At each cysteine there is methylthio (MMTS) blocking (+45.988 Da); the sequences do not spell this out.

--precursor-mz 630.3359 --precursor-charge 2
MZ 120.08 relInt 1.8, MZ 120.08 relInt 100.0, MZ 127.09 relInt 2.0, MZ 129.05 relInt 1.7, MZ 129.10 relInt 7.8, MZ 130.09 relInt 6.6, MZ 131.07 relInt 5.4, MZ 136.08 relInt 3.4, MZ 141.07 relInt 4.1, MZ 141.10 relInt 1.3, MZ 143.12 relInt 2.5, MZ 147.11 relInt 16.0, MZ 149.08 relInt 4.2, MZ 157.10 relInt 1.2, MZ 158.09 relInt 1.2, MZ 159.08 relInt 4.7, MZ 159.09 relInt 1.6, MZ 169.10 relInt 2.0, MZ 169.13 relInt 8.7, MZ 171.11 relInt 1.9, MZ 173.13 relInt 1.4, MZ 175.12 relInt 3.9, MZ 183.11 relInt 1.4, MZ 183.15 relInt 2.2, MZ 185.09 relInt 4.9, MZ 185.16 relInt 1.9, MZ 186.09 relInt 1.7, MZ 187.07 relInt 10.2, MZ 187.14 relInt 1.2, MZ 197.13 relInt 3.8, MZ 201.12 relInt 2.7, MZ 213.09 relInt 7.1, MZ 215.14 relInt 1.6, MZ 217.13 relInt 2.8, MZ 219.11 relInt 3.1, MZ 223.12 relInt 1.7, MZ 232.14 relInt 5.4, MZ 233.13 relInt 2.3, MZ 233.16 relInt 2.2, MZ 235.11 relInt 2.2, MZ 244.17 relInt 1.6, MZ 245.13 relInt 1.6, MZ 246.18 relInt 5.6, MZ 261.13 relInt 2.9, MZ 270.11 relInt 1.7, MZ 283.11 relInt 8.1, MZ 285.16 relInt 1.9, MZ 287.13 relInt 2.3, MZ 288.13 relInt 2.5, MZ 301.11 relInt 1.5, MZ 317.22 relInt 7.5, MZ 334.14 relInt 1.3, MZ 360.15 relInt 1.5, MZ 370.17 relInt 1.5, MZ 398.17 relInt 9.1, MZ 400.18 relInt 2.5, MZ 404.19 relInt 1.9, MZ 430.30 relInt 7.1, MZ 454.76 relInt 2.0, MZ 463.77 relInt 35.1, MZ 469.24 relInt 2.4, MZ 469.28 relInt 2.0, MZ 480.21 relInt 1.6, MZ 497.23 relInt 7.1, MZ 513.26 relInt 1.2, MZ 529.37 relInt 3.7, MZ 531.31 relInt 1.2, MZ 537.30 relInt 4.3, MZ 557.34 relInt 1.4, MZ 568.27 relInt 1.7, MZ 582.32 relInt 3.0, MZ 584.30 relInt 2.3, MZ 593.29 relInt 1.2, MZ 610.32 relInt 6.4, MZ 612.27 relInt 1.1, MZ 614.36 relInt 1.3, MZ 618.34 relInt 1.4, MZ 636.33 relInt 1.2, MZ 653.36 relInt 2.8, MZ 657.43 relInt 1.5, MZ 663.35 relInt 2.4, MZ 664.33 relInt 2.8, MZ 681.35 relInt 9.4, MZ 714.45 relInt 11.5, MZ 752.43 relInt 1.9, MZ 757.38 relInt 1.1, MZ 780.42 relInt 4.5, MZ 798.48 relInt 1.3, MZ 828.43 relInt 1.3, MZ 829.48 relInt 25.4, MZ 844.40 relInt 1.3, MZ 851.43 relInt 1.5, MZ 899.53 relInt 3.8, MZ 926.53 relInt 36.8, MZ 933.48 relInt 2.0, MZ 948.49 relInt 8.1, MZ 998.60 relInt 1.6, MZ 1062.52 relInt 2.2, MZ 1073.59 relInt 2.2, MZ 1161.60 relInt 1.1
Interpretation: ADFPDGQVLAVK - 99%
Modified residues: none | Calculated mass: 1258.6558 Da | Matched intensity: 67% | Cleavages seen: 10 of 11 | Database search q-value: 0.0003 | Measured neutral mass: 1258.657 Da | Stretches of unproven order: A1-D2
Fragment annotation:
120.08 imm F
129.10 y1-H2O
130.09 y1-NH3
143.12 AV-CO internal
147.11 y1
158.09 GQ-CO internal
159.08 a2
171.11 AV internal
185.09 PD-CO internal
186.09 GQ internal
187.07 b2
213.09 PD internal
217.13 FP-CO internal
245.13 FP internal
246.18 y2
270.11 PDG internal
285.16 GQV internal
301.11 DGQ internal
317.22 y3
334.14 b3
360.15 DFP internal
398.17 PDGQ internal
400.18 DGQV internal
430.30 y4
454.76 y9-H2O^2
463.77 y9^2
497.23 PDGQV internal
529.37 y5
537.30 y10^2
610.32 PDGQVL internal
657.43 y6
714.45 y7
829.48 y8
926.53 y9
1073.59 y10

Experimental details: The sample analysed here came from Marchantia polymorpha. The proteins had been digested by trypsin. Instrument: Orbitrap Exploris 480, HCD.